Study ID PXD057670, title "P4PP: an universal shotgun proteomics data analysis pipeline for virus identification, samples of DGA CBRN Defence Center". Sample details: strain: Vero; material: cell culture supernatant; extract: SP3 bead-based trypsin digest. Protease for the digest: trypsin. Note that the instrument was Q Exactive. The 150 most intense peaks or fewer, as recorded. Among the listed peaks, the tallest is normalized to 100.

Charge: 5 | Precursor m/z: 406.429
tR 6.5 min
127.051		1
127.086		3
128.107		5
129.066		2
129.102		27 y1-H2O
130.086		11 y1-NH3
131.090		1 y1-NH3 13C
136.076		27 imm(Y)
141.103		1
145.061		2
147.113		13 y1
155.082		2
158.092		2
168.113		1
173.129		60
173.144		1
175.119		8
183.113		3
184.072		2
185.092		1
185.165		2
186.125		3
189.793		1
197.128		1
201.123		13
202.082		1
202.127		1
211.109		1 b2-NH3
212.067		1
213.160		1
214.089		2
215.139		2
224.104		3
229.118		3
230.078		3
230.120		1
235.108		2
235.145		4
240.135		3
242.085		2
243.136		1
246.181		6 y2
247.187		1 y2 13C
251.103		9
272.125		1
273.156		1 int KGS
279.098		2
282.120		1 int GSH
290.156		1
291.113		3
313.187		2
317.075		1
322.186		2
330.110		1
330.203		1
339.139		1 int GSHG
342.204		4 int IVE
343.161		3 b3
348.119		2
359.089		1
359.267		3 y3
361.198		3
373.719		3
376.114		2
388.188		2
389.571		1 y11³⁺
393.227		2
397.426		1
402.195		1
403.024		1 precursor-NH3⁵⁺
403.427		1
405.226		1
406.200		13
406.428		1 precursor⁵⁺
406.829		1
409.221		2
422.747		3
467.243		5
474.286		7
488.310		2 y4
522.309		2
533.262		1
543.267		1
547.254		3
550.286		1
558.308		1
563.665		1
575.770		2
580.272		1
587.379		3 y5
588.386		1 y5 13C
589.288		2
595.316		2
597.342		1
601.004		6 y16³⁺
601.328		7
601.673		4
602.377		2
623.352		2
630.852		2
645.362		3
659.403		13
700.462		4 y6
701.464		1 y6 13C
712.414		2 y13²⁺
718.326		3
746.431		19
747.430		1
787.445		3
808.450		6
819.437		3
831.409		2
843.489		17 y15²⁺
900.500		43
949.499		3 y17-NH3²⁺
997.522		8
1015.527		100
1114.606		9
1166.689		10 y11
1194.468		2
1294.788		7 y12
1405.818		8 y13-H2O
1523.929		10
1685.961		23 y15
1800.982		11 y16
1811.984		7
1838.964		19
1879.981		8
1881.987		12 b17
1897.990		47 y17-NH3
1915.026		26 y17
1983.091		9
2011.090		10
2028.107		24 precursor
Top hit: INDYVEKGSHGKIVELVK (prob. 99%)
Molecular formula: C91H150N24O28
Share of listed intensity explained: 37%
Measured neutral mass: 2027.109 Da
Residues whose order the peaks leave open: Y4-V5, G8-K12
Likely co-fragmented peptide: TVDGPSGKLWR (3+), giving 175.119 y1, 201.123 b2, 361.198 y2, 474.286 y3, 602.377 y4, 659.403 y5, 746.431 y6, 900.500 y8, 1015.527 y9, 1114.606 y10